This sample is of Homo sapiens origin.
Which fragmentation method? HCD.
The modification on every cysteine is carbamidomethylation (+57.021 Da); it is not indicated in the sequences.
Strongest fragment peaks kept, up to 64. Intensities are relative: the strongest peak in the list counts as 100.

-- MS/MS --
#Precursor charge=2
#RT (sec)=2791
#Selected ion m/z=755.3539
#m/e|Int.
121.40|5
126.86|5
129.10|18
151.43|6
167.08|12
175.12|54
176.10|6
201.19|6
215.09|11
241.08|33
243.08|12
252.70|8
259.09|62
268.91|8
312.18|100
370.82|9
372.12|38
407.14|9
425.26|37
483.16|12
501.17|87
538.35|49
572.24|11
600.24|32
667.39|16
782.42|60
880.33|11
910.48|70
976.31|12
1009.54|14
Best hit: [Gln->pyro-Glu]-QMEEVQDELIHR
Est. probability: 99%
Modified residues: cyclisation to pyroglutamate on the N-terminus; Formula: C63H100N18O23S; Calculated mass: 1508.6929 Da; Precursor error: +0.2 ppm; Matched intensity: 86%; Protein: Epidermal growth factor receptor kinase substrate 8 (EPS8, Q12929); Observed mass: 1508.693 Da
Peak identities: y1+ 175.12, a2+ 215.09, internal EE-H2O 241.08, b2+ 243.08, internal EE 259.09, y2+ 312.18, b3+ 372.12, y3+ 425.26, b4-H2O+ 483.16, b4+ 501.17, y4+ 538.35, a5+ 572.24, b5+ 600.24, y5+ 667.39, y6+ 782.42, y7+ 910.48, y8+ 1009.54